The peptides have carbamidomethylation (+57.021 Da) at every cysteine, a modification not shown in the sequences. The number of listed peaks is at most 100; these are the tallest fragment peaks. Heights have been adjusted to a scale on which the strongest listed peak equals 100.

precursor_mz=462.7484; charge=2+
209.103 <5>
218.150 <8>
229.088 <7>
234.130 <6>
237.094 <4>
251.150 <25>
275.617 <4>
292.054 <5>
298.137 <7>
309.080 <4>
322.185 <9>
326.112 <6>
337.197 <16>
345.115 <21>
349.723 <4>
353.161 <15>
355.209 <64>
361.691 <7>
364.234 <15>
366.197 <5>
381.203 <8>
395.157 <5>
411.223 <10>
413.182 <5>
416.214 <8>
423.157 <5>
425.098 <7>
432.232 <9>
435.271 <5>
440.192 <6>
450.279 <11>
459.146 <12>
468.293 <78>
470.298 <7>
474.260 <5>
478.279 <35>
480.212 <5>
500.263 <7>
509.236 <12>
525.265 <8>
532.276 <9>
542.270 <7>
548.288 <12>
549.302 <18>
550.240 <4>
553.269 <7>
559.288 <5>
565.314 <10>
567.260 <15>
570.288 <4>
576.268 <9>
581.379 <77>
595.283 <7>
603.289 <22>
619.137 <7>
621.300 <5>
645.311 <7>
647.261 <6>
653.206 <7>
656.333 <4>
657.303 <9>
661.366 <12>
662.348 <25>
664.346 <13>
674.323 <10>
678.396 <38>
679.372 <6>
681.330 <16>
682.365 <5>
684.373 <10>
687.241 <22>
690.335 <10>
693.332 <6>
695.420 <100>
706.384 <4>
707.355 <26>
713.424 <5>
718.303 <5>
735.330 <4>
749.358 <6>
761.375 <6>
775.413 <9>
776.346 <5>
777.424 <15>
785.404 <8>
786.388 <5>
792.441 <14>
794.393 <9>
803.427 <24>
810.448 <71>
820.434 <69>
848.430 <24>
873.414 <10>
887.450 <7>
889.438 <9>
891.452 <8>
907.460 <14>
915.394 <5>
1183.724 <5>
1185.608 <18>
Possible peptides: {"NDNLLHAK": 0.99}
Mods: none
Elemental formula: C39H65N13O13
Bond coverage: 6 of 7
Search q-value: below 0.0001
Neutral mass: 923.482 Da
Stretches of unproven order: A7-K8
Marked peaks:
ion	m/z
y2	218.150
int(LHA)	322.185
b3-H2O	326.112
y3-H2O	337.197
y3	355.209
int(LLH)	364.234
int(LLHA)	435.271
y4-H2O	450.279
y4	468.293
int(NLLH)	478.279
b5	570.288
y5	581.379
y6-NH3	678.396
y6	695.420
y7-H2O	792.441
y7	810.448

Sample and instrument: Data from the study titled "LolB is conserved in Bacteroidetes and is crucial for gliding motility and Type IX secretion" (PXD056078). Organism of origin: Flavobacterium johnsoniae. Digestion enzyme: trypsin. The instrument used was timsTOF Pro.